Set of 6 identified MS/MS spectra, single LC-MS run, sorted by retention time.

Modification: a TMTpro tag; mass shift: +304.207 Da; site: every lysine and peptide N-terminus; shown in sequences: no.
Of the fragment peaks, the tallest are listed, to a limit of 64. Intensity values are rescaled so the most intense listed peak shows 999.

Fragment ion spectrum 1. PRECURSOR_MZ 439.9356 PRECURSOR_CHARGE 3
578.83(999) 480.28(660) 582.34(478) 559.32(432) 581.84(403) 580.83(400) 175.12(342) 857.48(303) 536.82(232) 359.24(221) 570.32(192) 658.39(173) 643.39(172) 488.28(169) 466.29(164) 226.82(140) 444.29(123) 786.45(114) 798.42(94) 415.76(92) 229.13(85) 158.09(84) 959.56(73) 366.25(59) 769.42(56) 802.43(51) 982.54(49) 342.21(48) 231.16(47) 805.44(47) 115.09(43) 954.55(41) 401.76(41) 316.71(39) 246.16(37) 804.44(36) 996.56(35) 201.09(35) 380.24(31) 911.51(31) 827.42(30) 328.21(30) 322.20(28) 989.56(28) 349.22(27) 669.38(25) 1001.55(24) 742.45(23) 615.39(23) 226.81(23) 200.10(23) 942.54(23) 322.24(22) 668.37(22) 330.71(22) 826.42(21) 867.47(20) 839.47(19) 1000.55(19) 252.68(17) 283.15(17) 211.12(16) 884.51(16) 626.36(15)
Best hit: RAQVAELAR
Conf.: high, 99%
Lower-ranked matches: none found
Chemical formula: C50[13C]7H101N17[15N]2O16 | Monoisotopic mass: 1316.7849 Da | Precursor mass error: +0.0 ppm | Cleavages seen: 8 of 8 | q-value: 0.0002 | Order taken from the database: none
Assigned peaks: 175.12 (y1), 246.16 (y2), 359.24 (y3), 488.28 (y4), 559.32 (y5), 658.39 (y6), 786.45 (y7), 857.48 (y8), 231.16 (b1²⁺), 330.71 (b3²⁺), 380.24 (b4²⁺), 415.76 (b5²⁺), 959.56 (b6), 480.28 (b6²⁺), 536.82 (b7²⁺), 158.09 (y1-NH3), 229.13 (y2-NH3), 342.21 (y3-NH3), 769.42 (y7-NH3), 839.47 (y8-H2O), 643.39 (b3-NH3), 322.20 (b3-NH3²⁺), 742.45 (b4-NH3), 942.54 (b6-NH3), 200.10 (AQ internal), 201.09 (AE internal)

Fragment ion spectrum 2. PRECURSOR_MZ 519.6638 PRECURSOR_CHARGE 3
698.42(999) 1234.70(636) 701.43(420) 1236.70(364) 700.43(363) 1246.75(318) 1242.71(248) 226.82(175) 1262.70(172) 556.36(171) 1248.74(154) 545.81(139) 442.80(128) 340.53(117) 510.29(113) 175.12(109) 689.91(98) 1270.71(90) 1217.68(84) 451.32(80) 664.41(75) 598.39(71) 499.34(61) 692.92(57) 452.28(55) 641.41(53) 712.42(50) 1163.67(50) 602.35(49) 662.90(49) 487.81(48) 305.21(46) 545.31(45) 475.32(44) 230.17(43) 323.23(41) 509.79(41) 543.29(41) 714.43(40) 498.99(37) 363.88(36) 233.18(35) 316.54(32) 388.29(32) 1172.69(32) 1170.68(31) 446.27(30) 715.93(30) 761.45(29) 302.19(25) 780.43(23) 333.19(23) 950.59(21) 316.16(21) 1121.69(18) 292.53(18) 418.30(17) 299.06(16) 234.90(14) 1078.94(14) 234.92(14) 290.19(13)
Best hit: FKLNLGTR
Conf.: fairly high, 90%
Lower-ranked matches: none found
Chemical formula: C59[13C]14H123N15[15N]4O17 | Monoisotopic mass: 1555.9695 Da | Precursor mass error: +0.0 ppm | Cleavages seen: 7 of 7 | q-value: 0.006 | Order taken from the database: none
Assigned peaks: 175.12 (y1), 333.19 (y3), 446.27 (y4), 452.28 (b1), 442.80 (b2²⁺), 499.34 (b3²⁺), 556.36 (b4²⁺), 641.41 (b6²⁺), 316.16 (y3-NH3), 543.29 (y5-NH3), 305.21 (intact tag)

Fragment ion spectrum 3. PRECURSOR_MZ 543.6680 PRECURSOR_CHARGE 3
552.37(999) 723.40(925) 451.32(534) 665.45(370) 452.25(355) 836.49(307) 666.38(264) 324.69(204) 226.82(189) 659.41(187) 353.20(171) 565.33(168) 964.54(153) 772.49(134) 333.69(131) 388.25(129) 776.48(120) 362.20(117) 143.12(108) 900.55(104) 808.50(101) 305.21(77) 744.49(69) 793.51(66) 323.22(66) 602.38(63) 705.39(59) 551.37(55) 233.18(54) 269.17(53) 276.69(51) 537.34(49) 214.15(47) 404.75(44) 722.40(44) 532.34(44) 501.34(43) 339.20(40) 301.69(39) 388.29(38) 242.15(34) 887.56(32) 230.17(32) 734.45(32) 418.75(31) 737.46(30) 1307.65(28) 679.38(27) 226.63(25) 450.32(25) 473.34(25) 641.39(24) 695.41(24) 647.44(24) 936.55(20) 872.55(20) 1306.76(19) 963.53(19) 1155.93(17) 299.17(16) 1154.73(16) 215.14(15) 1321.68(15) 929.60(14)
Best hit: M[+15.9949]ITGIQITK
Conf.: high, 99%
Lower-ranked matches: none found
Chemical formula: C60[13C]14H131N13[15N]4O20S | Monoisotopic mass: 1627.9828 Da | Precursor mass error: -0.4 ppm | Cleavages seen: 8 of 8 | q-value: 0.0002 | Order taken from the database: none
Assigned peaks: 451.32 (y1), 552.37 (y2), 276.69 (y2²⁺), 665.45 (y3), 793.51 (y4), 452.25 (b1), 565.33 (b2), 666.38 (b3), 723.40 (b4), 836.49 (b5), 964.54 (b6), 647.44 (y3-H2O), 776.48 (y4-NH3), 388.25 (y4-H2O²⁺), 501.34 (b2-CH4SO), 602.38 (b3-CH4SO), 659.41 (b4-CH4SO), 705.39 (b4-H2O), 772.49 (b5-CH4SO), 900.55 (b6-CH4SO), 537.34 (a2), 695.41 (a4), 808.50 (a5), 936.55 (a6), 214.15 (IQ-CO internal), 215.14 (IT internal), 242.15 (IQ internal), 299.17 (GIQ internal), 305.21 (intact tag)

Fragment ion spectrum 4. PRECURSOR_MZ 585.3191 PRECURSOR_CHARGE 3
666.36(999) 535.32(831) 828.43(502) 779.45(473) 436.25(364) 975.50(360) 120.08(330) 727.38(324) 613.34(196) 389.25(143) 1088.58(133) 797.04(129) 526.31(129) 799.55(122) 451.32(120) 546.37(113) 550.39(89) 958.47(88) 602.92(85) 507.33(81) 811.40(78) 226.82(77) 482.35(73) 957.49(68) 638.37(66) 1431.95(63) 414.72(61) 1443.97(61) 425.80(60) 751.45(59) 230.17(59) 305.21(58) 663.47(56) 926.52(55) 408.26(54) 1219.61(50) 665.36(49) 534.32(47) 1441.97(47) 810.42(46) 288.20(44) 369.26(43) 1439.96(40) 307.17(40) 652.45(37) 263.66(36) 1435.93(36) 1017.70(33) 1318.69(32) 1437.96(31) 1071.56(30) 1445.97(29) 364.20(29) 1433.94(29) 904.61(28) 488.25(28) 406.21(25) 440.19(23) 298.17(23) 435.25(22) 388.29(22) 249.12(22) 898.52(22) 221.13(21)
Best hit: MVMLFTNSHTIR
Conf.: high, 99%
Lower-ranked matches: none found
Chemical formula: C71[13C]7H129N19[15N]2O20S2 | Monoisotopic mass: 1752.9340 Da | Precursor mass error: +0.9 ppm | Cleavages seen: 10 of 11 | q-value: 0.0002 | Order taken from the database: I11-R12
Assigned peaks: 288.20 (y2), 389.25 (y3), 526.31 (y4), 263.66 (y4²⁺), 613.34 (y5), 307.17 (y5²⁺), 727.38 (y6), 364.20 (y6²⁺), 828.43 (y7), 414.72 (y7²⁺), 975.50 (y8), 488.25 (y8²⁺), 1088.58 (y9), 1219.61 (y10), 1318.69 (y11), 436.25 (b1), 535.32 (b2), 666.36 (b3), 779.45 (b4), 926.52 (b5), 298.17 (y5-H2O²⁺), 810.42 (y7-H2O), 811.40 (y7-NH3), 406.21 (y7-NH3²⁺), 957.49 (y8-H2O), 958.47 (y8-NH3), 1071.56 (y9-NH3), 408.26 (a1), 507.33 (a2), 638.37 (a3), 751.45 (a4), 898.52 (a5), 221.13 (FT-CO internal), 249.12 (FT internal), 440.19 (TNSH internal), 120.08 (imm(F)), 305.21 (intact tag)

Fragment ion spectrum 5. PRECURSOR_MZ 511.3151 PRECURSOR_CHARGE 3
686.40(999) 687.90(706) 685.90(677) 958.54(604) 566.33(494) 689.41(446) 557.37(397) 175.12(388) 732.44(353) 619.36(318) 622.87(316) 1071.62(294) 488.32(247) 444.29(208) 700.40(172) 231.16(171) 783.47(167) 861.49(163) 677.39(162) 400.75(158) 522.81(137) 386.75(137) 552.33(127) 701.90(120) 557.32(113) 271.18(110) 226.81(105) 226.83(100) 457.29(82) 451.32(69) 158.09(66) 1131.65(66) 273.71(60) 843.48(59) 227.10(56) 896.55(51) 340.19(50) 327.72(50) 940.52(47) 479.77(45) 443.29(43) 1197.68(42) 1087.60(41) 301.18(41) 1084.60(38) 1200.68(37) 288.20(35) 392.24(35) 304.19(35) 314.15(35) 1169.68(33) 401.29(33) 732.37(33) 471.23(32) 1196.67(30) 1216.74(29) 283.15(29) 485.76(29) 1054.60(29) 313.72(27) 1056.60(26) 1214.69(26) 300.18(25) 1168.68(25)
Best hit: RLPELMSLLR
Conf.: high, 99%
Lower-ranked matches: none found
Chemical formula: C62[13C]7H123N17[15N]2O17S | Monoisotopic mass: 1530.9241 Da | Precursor mass error: -0.4 ppm | Cleavages seen: 9 of 9 | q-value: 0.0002 | Order taken from the database: none
Assigned peaks: 175.12 (y1), 288.20 (y2), 401.29 (y3), 488.32 (y4), 619.36 (y5), 732.44 (y6), 861.49 (y7), 958.54 (y8), 479.77 (y8²⁺), 1071.62 (y9), 231.16 (b1²⁺), 400.75 (b4²⁺), 457.29 (b5²⁺), 522.81 (b6²⁺), 1131.65 (b7), 566.33 (b7²⁺), 622.87 (b8²⁺), 158.09 (y1-NH3), 271.18 (y2-NH3), 301.18 (y5-H2O²⁺), 843.48 (y7-H2O), 940.52 (y8-H2O), 1054.60 (y9-NH3), 557.37 (b2-NH3), 327.72 (b3-NH3²⁺), 783.47 (b4-NH3), 392.24 (b4-NH3²⁺), 896.55 (b5-NH3), 557.32 (b7-H2O²⁺), 227.10 (PE internal), 340.19 (LPE internal), 471.23 (PELM internal)

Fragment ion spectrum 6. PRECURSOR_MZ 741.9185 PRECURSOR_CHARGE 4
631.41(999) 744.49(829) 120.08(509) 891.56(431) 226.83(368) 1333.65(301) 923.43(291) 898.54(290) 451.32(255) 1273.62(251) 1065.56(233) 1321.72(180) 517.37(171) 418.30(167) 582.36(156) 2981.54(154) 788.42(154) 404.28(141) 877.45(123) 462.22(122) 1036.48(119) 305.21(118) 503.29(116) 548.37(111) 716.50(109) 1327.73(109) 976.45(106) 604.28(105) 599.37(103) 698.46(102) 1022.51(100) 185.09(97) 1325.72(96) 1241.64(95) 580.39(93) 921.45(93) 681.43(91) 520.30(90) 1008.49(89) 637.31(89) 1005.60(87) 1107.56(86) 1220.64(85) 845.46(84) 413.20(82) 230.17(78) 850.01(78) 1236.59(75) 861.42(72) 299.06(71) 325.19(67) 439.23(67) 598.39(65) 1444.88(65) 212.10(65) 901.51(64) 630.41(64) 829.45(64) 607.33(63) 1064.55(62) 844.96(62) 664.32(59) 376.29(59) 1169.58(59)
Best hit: SQSSNDVFPTAMHVAALLALRK
Conf.: fairly high, 90%
Lower-ranked matches: none found
Chemical formula: C119[13C]14H220N32[15N]4O37S | Monoisotopic mass: 2963.6512 Da | Precursor mass error: -2.1 ppm | Cleavages seen: 9 of 21 | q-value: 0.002 | Order taken from the database: S1-Q2, S4-D6, T10-M12, H13-V14, A15-R21
Assigned peaks: 451.32 (y1), 580.39 (y8²⁺), 698.46 (y10²⁺), 850.01 (y13²⁺), 898.54 (y14²⁺), 599.37 (y14³⁺), 520.30 (b2), 607.33 (b3), 923.43 (b6), 1022.51 (b7), 1169.58 (b8), 637.31 (PTAMHV internal), 120.08 (imm(F)), 305.21 (intact tag)

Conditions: The protein sample was treated with trypsin for digestion. Recorded on Orbitrap Fusion Lumos.